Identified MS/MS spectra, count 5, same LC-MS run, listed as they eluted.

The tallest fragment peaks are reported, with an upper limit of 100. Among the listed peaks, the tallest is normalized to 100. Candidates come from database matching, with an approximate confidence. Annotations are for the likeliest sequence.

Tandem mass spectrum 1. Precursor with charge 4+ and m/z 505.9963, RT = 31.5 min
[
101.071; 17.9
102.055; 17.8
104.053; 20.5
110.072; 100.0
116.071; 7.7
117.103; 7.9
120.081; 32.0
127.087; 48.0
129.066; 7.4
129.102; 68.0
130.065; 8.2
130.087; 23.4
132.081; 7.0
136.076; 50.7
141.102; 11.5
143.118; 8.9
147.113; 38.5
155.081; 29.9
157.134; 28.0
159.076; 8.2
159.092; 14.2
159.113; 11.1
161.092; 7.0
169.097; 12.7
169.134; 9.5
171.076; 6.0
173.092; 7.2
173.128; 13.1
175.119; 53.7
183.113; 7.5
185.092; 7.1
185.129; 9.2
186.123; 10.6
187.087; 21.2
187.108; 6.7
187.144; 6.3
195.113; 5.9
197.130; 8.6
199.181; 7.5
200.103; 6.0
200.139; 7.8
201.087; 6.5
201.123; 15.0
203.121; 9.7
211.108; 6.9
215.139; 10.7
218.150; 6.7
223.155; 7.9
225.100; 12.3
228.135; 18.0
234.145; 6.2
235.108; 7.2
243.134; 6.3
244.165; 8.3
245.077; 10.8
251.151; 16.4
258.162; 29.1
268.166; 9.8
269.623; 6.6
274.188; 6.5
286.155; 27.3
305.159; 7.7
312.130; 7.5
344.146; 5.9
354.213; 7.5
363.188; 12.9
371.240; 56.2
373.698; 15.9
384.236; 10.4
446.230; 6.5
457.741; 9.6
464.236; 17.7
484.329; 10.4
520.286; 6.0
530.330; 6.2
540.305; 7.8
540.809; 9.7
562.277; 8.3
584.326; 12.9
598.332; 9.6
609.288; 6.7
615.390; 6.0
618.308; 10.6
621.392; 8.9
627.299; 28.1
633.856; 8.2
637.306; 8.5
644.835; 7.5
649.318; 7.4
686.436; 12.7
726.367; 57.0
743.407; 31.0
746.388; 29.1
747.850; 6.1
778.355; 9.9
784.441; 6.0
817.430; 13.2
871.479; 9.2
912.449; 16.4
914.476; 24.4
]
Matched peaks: 175.119 (y1+ +R), 274.188 (y2+ +V), 371.240 (y3+ +P), 186.123 (y3++), 484.329 (y4+ +L), 621.392 (y5+ +H), 784.441 (y6+ +Y), 871.479 (y7+ +S), 562.277 (y9++ +DH), 747.850 (y13++), 354.213 (y3-NH3+), 171.076 (b2-H2O+), 161.092 (a2+), 312.130 (internal-SSH), 102.055 (Imm-E), 110.072 (Imm-H), 136.076 (Imm-Y)
Possible sequences: {"TSSHLGAENDHSYHLPVR as its M+1 isotope": 0.90, "TSSHLGAEN(deam)DHSYHLPVR": 0.05}

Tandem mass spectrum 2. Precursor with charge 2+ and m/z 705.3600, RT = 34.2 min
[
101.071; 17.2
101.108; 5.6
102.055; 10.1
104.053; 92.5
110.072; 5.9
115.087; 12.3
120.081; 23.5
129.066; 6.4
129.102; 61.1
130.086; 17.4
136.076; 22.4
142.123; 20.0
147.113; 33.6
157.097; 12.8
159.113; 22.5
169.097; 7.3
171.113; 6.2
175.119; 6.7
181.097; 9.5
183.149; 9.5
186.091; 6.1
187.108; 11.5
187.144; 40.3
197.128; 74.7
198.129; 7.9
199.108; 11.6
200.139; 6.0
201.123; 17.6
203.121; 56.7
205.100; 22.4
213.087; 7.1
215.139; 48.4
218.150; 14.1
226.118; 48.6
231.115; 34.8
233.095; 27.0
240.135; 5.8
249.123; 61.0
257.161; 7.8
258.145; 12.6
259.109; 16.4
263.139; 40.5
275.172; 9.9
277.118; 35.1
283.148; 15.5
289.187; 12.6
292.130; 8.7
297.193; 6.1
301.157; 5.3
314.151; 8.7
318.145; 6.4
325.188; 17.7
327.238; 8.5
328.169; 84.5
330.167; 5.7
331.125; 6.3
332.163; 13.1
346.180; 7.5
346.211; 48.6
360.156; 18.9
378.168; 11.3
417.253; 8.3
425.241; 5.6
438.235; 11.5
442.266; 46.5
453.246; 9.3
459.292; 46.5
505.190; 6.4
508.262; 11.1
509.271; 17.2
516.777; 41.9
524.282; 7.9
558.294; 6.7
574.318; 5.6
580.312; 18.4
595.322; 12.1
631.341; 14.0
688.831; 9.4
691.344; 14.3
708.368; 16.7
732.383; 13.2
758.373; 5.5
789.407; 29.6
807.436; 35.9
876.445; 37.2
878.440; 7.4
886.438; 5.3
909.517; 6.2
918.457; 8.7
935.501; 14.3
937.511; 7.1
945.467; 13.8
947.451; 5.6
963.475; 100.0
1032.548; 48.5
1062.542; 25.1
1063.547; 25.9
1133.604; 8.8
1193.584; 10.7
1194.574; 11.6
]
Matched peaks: 147.113 (y1+ +K), 218.150 (y2+ +A), 289.187 (y3+ +A), 346.211 (y4+ +G), 459.292 (y5+ +I), 574.318 (y6+ +D), 631.341 (y7+ +G), 732.383 (y8+ +T), 789.407 (y9+ +G), 876.445 (y10+ +S), 963.475 (y11+ +S), 1062.542 (y12+ +V), 1193.584 (y13+ +M), 215.139 (b2+ +IT), 346.180 (b3+ +M), 129.102 (y1-H2O+), 130.086 (y1-NH3+), 200.139 (y2-H2O+), 201.123 (y2-NH3+), 442.266 (y5-NH3+), 945.467 (y11-H2O+), 197.128 (b2-H2O+), 328.169 (b3-H2O+), 187.144 (a2+), 101.071 (internal-GA-CO), 129.066 (internal-GA), 159.113 (internal-VS-CO), 169.097 (internal-VS-H2O), 171.113 (internal-IG), 187.108 (internal-VS), 203.121 (internal-MV-CO), 205.100 (internal-TM-CO), 231.115 (internal-MV), 233.095 (internal-TM), 314.151 (internal-TMV-H2O), 331.125 (internal-GTGD), 332.163 (internal-TMV), 101.108 (Imm-K), 104.053 (Imm-M), 1063.547 (y12+ isotope)
Possible sequences: {"ITMVSSGTGDIGAAK as its M+2 isotope": 0.90}

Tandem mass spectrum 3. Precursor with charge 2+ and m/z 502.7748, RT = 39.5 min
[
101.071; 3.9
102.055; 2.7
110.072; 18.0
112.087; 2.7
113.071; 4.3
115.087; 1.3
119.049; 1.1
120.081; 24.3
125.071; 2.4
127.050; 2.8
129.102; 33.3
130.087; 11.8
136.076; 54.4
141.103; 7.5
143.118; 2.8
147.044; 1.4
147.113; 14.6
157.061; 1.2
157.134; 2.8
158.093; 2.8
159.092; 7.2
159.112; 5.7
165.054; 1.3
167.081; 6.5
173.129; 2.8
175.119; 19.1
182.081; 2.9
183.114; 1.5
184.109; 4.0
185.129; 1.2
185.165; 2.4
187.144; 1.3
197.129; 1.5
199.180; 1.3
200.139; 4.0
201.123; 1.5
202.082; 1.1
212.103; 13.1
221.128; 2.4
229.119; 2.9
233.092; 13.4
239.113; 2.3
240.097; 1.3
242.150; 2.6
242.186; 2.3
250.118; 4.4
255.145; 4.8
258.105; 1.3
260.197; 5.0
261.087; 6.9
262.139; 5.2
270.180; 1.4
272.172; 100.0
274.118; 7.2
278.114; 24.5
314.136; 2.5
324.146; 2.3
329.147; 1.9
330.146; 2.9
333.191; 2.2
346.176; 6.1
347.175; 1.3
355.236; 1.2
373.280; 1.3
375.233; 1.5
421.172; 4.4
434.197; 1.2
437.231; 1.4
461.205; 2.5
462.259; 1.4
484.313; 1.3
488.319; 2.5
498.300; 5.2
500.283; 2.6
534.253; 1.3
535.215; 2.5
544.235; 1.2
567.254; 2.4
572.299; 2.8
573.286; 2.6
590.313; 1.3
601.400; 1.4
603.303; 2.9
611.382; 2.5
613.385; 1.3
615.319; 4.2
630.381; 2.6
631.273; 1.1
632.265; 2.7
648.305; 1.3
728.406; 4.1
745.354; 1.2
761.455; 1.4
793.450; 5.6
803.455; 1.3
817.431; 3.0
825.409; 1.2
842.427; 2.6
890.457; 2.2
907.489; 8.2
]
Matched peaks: 147.113 (y1+ +K), 260.197 (y2+ +L), 373.280 (y3+ +L), 630.381 (y5+ +EQ), 793.450 (y6+ +Y), 907.489 (y7+ +N), 212.103 (b2+ +PN), 632.265 (b5+ +YEQ), 745.354 (b6+ +L), 129.102 (y1-H2O+), 130.087 (y1-NH3+), 242.186 (y2-H2O+), 484.313 (y4-NH3+), 890.457 (y7-NH3+), 184.109 (a2+), 347.175 (a3+), 355.236 (internal-QLL), 421.172 (internal-YEQ), 534.253 (internal-YEQL), 535.215 (internal-NYEQ), 101.071 (Imm-Q), 102.055 (Imm-E), 136.076 (Imm-Y)
Possible sequences: {"PNYEQLLK": 0.99}

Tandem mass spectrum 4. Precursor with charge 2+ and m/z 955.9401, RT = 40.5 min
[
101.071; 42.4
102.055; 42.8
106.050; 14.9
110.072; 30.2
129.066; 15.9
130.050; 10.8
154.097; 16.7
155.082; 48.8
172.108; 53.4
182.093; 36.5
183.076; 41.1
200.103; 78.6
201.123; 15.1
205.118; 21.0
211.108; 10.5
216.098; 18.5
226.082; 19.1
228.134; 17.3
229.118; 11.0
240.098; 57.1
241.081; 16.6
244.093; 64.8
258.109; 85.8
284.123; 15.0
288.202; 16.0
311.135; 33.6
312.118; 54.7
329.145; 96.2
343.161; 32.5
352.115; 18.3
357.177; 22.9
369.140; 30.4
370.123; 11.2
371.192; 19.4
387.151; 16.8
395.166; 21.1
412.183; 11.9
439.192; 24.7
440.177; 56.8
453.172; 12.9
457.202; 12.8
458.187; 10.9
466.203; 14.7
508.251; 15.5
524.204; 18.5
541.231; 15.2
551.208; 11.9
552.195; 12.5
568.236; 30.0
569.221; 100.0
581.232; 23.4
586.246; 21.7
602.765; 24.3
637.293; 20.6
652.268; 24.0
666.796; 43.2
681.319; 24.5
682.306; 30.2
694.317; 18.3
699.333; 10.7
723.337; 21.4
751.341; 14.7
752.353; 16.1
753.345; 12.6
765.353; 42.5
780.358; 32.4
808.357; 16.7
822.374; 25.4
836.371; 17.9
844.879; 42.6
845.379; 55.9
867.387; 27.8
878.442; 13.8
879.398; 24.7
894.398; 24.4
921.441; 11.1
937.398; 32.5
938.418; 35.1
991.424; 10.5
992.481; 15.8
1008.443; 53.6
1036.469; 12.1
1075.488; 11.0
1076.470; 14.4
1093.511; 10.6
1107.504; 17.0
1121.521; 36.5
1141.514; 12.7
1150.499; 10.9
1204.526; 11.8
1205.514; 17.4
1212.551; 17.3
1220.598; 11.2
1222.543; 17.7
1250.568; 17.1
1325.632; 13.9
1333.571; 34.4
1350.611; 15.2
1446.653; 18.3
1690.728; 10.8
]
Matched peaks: 106.050 (y1+ +S), 205.118 (y2+ +V), 1141.514 (y10+), 1212.551 (y11+ +A), 1325.632 (y12+ +L), 200.103 (b2+ +QA), 329.145 (b3+ +E), 457.202 (b4+ +Q), 586.246 (b5+ +E), 699.333 (b6+ +L), 1222.543 (b11+), 1350.611 (b12+ +Q), 182.093 (b2-H2O+), 183.076 (b2-NH3+), 311.135 (b3-H2O+), 312.118 (b3-NH3+), 439.192 (b4-H2O+), 440.177 (b4-NH3+), 568.236 (b5-H2O+), 569.221 (b5-NH3+), 681.319 (b6-H2O+), 682.306 (b6-NH3+), 752.353 (b7-H2O+), 753.345 (b7-NH3+), 867.387 (b8-H2O+), 938.418 (b9-H2O+), 1075.488 (b10-H2O+), 1076.470 (b10-NH3+), 1204.526 (b11-H2O+), 1205.514 (b11-NH3+), 602.765 (b11-H2O++), 1333.571 (b12-NH3+), 666.796 (b12-H2O++), 1446.653 (b13-NH3+), 723.337 (b13-H2O++), 780.358 (b14-H2O++), 844.879 (b15-H2O++), 845.379 (b15-NH3++), 101.071 (a1+), 172.108 (a2+), 201.123 (internal-EV-CO), 211.108 (internal-EV-H2O), 216.098 (internal-NE-CO), 226.082 (internal-NE-H2O), 228.134 (internal-LN), 229.118 (internal-EV), 240.098 (internal-EQ-H2O), 244.093 (internal-NE), 258.109 (internal-EQ), 343.161 (internal-NEV), 357.177 (internal-LNE), 369.140 (internal-EQE-H2O), 371.192 (internal-QEL), 387.151 (internal-EQE), 395.166 (internal-HEQ), 453.172 (internal-DAHE), 458.187 (internal-AEQE), 466.203 (internal-AHEQ), 508.251 (internal-HEQL), 102.055 (Imm-E), 110.072 (Imm-H)
Possible sequences: {"QAEQELADAHEQLNEVS": 0.99}

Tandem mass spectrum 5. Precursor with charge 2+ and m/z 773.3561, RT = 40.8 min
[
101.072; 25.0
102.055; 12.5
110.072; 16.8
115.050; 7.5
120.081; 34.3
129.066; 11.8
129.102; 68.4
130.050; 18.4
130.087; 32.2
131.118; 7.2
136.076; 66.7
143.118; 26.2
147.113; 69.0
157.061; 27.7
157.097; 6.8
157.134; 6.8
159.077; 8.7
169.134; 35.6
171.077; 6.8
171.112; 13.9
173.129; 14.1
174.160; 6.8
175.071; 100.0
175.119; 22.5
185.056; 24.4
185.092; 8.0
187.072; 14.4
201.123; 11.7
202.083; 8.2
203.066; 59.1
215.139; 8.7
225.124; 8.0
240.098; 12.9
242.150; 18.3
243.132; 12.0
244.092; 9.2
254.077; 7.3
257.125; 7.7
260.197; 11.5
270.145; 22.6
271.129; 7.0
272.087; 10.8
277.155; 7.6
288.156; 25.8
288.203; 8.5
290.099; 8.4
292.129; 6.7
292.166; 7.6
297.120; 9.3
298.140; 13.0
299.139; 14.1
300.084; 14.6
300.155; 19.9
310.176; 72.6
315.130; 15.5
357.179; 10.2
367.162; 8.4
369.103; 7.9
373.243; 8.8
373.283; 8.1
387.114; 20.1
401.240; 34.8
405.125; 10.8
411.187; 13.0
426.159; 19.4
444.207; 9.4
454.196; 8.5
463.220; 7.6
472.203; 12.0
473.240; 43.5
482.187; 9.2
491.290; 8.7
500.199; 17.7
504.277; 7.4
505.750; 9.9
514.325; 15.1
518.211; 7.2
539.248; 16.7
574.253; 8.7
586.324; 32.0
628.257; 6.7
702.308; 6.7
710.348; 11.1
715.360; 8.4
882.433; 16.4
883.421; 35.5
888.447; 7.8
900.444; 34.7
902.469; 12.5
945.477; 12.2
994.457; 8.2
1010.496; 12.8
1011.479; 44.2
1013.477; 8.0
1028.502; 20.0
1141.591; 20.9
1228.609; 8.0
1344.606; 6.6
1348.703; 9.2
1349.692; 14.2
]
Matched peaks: 147.113 (y1+ +K), 310.176 (y2+ +Y), 473.240 (y3+ +Y), 586.324 (y4+ +L), 715.360 (y5+ +E), 900.444 (y7+ +QG), 1028.502 (y8+ +Q), 1141.591 (y9+ +L), 1228.609 (y10+ +S), 203.066 (b2+ +DS), 405.125 (b4+ +N(deam)S), 518.211 (b5+ +L), 129.102 (y1-H2O+), 130.087 (y1-NH3+), 292.166 (y2-H2O+), 882.433 (y7-H2O+), 883.421 (y7-NH3+), 1010.496 (y8-H2O+), 1011.479 (y8-NH3+), 505.750 (y8-H2O++), 185.056 (b2-H2O+), 300.084 (b3-H2O+), 387.114 (b4-H2O+), 500.199 (b5-H2O+), 628.257 (b6-H2O+), 175.071 (a2+), 290.099 (a3+), 159.077 (internal-GE-CO), 173.129 (internal-SL-CO), 187.072 (internal-GE), 201.123 (internal-SL), 215.139 (internal-EL-CO), 225.124 (internal-EL-H2O), 242.150 (internal-LQ), 243.132 (internal-EL), 257.125 (internal-QQ), 277.155 (internal-LY), 297.120 (internal-QGE-H2O), 300.155 (internal-GEL), 315.130 (internal-QGE), 444.207 (internal-N(deam)SLQ), 463.220 (internal-GELY), 101.072 (Imm-Q), 102.055 (Imm-E), 136.076 (Imm-Y)
Possible sequences: {"DSN(deam)SLQQGELYYK": 0.99}

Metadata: Species of origin: Drosophila melanogaster. Sample details: strain: w1118; material: ovary; genotype: wild type (control); time: 3-5 days old; treatment: Nxf3 immunoprecipitation; extract: anti-Nxf3 immunoprecipitate, on-bead trypsin digest. Digestion protease: trypsin. The fragmentation method was HCD, and the measurements were made on Q Exactive HF.